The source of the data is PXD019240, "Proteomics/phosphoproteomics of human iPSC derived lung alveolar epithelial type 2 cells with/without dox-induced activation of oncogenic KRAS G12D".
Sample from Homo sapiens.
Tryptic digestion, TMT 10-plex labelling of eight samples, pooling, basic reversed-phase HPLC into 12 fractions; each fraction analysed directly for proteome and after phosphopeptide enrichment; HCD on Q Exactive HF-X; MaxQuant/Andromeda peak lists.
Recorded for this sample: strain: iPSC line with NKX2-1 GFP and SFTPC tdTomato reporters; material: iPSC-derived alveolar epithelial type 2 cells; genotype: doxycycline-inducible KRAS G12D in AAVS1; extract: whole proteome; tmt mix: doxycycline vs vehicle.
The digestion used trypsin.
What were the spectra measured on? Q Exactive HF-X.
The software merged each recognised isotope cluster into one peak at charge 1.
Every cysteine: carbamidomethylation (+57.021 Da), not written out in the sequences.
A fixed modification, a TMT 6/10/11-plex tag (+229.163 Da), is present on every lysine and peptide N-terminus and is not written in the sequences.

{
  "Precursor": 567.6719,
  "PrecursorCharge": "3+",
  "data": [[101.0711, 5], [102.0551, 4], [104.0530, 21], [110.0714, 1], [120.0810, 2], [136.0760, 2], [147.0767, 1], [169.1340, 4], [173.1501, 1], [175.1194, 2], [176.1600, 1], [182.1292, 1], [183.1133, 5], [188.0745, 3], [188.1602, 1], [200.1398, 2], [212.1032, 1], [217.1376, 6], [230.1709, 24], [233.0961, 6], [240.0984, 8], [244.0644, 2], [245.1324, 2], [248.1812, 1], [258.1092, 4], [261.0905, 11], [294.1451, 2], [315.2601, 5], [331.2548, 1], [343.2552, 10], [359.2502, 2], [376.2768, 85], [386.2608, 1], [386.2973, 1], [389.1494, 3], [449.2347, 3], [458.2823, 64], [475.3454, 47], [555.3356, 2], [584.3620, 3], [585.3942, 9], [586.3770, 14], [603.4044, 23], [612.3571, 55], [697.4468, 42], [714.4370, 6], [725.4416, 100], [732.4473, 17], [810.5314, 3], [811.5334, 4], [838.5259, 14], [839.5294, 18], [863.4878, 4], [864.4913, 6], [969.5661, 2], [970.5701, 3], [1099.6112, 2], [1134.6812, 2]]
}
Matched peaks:
| m/z | ion |
|---|---|
| 376.28 | y1 |
| 475.35 | y2 |
| 603.40 | y3 |
| 732.45 | y4 |
| 863.49 | y5 |
| 343.26 | b1 |
| 458.28 | b2 |
| 555.34 | b3 |
| 612.36 | b4 |
| 725.44 | b5 |
| 838.53 | b6 |
| 969.57 | b7 |
| 359.25 | y1-NH3 |
| 585.39 | y3-H2O |
| 586.38 | y3-NH3 |
| 714.44 | y4-H2O |
| 315.26 | a1 |
| 584.36 | a4 |
| 697.45 | a5 |
| 810.53 | a6 |
| 217.14 | internal-IM-CO |
| 233.10 | internal-ME-CO |
| 240.10 | internal-EQ-H2O |
| 245.13 | internal-IM |
| 258.11 | internal-EQ |
| 261.09 | internal-ME |
| 389.15 | internal-MEQ |
| 101.07 | immonium Q |
| 102.06 | immonium E |
| 104.05 | immonium M |
| 230.17 | intact tag |
Best candidate: LDPGLIMEQVK
Reliability: 99%
Other contenders: none
Formula: C71[13C]8H135N15[15N]2O21S
Calculated mass: 1699.9948 Da
Explained intensity: 89%
Taxon: Homo sapiens
Measured neutral mass: 1699.994 Da